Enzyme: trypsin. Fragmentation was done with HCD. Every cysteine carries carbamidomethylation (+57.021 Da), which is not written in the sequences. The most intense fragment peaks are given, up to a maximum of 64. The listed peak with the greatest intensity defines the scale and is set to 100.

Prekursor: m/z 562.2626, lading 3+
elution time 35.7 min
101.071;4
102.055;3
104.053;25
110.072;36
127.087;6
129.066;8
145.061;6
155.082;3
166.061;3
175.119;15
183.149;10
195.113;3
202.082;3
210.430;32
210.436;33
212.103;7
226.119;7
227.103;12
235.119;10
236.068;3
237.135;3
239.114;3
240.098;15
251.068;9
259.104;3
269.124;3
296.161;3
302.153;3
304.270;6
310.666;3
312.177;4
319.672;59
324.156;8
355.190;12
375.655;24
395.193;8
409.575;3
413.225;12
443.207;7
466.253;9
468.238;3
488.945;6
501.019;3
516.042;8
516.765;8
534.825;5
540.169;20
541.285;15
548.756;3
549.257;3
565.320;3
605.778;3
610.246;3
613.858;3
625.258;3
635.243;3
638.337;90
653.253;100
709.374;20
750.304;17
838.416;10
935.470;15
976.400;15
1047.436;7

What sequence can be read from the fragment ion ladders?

For precursor m/z 562.2626 and charge 3+: neutral mass 1683.766 Da.

The y series is read from the C-terminus and starts from water plus a proton (19.018):
y1 175.119: +156.101 = R
y2 312.177: +137.058 = H
y3 413.225: +101.048 = T
y4 541.285: +128.060 = Q
y5 638.337: +97.052 = P
y6 709.374: +71.037 = A
y7 838.416: +129.042 = E
y8 935.470: +97.054 = P
From the final y ion to the whole peptide (MH+): 749.30 = a stretch of undetermined residues

b series from the N-terminal end, starting value H+ (1.007):
b 540.169: +539.162 = a stretch of undetermined residues
b 653.253: +113.084 = L/I
b 750.304: +97.051 = P
b 976.400: +226.096 = a gap (could be E + P, in either order)
b 1047.436: +71.036 = A

Combined: [539.162 Da]LPPEAPQTHR. These steps give only the mass of each gap. I and L are not distinguished.

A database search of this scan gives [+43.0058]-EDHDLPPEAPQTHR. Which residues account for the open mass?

[+43.0058]-EDHD weighs 539.161, for the gap of 539.162.
Whole peptide: calculated 1683.760 Da, measured 1683.766.

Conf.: 99%
Peak annotations:
* 101.071 = immonium Q
* 102.055 = immonium E
* 110.072 = immonium H
* 145.061 = a1+
* 175.119 = y1+
* 195.113 = internal-PP
* 226.119 = internal-PQ
* 227.103 = internal-PE
* 239.114 = internal-TH
* 310.666 = y5-H2O++
* 312.177 = y2+
* 319.672 = y5++
* 324.156 = internal-PPE
* 355.190 = y6++
* 375.655 = b6++
* 395.193 = internal-PPEA
* 413.225 = y3+
* 468.238 = y8++
* 516.765 = y9++
* 540.169 = b4+
* 541.285 = y4+
* 625.258 = a5+
* 635.243 = b5-H2O+
* 638.337 = y5+
* 653.253 = b5+
* 709.374 = y6+
* 750.304 = b6+
* 838.416 = y7+
* 935.470 = y8+
* 976.400 = b8+
* 1047.436 = b9+